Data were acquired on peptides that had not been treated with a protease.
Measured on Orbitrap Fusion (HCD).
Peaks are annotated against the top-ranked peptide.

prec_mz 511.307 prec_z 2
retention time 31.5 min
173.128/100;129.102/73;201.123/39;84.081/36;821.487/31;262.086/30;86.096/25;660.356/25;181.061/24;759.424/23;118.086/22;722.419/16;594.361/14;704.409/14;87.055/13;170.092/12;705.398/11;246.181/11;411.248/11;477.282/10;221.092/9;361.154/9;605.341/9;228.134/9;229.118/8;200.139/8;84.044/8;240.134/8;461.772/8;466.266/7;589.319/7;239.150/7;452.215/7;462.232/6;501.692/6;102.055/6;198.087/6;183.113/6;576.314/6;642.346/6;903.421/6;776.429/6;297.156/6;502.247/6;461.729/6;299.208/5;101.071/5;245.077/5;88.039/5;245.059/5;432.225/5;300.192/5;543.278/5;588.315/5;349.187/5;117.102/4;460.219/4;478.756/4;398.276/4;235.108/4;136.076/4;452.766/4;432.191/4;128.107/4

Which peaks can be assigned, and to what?
118.086 → y1 +V
246.181 → y2 +K
466.266 → y4 +GY
594.361 → y5 +K
722.419 → y6 +Q
821.487 → y7 +V
411.248 → y7++
201.123 → b2 +SL
300.192 → b3 +V
776.429 → b7
452.766 → b8++ +K
705.398 → y6-NH3
183.113 → b2-H2O
173.128 → a2
349.187 → internal-KGY
477.282 → internal-KGYK
84.044 → immonium Q-NH3
84.081 → immonium K-NH3
86.096 → immonium L/I
101.071 → immonium Q
136.076 → immonium Y

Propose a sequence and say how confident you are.
SLVQKGYKV
Match confidence: very strong, 99%
Competing matches: none found